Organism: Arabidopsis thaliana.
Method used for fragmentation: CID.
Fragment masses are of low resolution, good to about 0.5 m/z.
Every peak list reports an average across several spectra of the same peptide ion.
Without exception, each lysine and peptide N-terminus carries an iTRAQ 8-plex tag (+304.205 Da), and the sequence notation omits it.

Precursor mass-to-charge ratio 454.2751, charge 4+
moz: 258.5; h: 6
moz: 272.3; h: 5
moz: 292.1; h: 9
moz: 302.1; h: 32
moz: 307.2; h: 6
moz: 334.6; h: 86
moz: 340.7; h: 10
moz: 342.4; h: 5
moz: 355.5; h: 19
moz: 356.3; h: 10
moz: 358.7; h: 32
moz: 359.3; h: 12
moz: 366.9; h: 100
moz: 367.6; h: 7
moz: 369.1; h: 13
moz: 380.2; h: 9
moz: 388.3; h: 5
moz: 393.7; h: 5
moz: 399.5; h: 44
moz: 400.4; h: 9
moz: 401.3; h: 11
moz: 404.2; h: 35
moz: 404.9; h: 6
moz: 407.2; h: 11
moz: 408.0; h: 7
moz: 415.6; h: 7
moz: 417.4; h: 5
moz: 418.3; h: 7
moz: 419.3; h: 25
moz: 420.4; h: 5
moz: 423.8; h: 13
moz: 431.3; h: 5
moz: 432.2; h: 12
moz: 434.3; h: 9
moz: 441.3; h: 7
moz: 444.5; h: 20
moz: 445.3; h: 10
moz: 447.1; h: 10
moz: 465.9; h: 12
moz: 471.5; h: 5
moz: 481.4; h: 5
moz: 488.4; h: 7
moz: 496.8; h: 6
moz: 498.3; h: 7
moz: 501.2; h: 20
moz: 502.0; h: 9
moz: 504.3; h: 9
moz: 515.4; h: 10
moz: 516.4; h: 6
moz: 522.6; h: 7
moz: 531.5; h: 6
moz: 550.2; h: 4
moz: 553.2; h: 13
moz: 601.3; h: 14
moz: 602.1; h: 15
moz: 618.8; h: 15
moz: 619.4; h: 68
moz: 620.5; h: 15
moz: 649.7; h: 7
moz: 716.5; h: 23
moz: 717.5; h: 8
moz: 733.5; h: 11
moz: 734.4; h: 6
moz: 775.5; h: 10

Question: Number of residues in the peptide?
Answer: The peptide has 12 residues.

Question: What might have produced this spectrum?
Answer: NPPPPPPPPPAK [secure, 99%]

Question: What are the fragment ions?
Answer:
- 358.7: y4²⁺
- 419.3: b1
- 420.4: b1 isotope
- 434.3: y1-NH3
- 488.4: a2
- 501.2: b7²⁺
- 504.3: y7²⁺ or y2-H2O
- 522.6: y2
- 553.2: y8²⁺
- 619.4: y3
- 620.5: y3 isotope
- 716.5: y4
- 717.5: y4 isotope

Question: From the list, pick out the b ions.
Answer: b1 and b7.

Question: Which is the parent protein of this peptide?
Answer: NAD(P)H-quinone oxidoreductase subunit S, chloroplastic (ndhS, Q9T0A4), residues 136 to 147.